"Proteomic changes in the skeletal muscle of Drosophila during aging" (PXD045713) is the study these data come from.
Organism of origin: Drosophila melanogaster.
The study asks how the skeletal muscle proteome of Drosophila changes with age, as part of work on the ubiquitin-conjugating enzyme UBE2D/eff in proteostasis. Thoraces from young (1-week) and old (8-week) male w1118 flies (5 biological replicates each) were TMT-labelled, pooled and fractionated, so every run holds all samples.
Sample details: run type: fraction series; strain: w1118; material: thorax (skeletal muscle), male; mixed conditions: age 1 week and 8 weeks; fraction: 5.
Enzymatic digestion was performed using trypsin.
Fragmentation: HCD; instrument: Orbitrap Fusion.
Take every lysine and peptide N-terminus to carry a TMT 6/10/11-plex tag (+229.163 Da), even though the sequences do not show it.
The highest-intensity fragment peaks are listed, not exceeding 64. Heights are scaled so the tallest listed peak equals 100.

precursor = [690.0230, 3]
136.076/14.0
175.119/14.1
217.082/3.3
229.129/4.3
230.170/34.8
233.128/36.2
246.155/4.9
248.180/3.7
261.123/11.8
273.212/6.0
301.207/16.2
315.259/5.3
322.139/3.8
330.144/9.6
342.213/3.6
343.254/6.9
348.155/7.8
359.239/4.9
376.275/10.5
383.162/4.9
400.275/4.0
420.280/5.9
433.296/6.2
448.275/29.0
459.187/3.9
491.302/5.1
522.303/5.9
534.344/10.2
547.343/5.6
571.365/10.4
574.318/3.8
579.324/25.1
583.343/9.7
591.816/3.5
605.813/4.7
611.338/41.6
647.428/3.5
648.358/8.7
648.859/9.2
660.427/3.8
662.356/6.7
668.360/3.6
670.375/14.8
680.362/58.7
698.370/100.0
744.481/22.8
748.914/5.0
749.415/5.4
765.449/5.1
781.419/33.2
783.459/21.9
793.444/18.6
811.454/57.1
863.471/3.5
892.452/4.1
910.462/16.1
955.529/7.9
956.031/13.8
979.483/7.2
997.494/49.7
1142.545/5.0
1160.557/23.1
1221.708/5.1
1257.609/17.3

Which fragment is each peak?
y_1 175.119
y_2 246.155
y_3 359.239
y_4 522.303
y_5 579.324
y_7 781.419
y_8 910.462
y_9 997.494
y_10 1160.557
y_11 1257.609
b_1 301.207
b_2 448.275
b_3 611.338
b_4 698.370
b_5 811.454
y_2-NH3 229.129
y_3-NH3 342.213
y_6-H2O 662.356
y_8-H2O 892.452
y_9-H2O 979.483
y_10-H2O 1142.545
b_5-H2O 793.444
a_1 273.212
a_2 420.280
a_3 583.343
a_4 670.375
a_5 783.459
internal-SE 217.082
internal-PY-CO 233.128
internal-PY 261.123
internal-TGY 322.139
internal-PYS-H2O 330.144
internal-PYS 348.155
imm Y 136.076
intact tag 230.170

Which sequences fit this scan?
AFYSLPYSETTGYLAR, probability 99%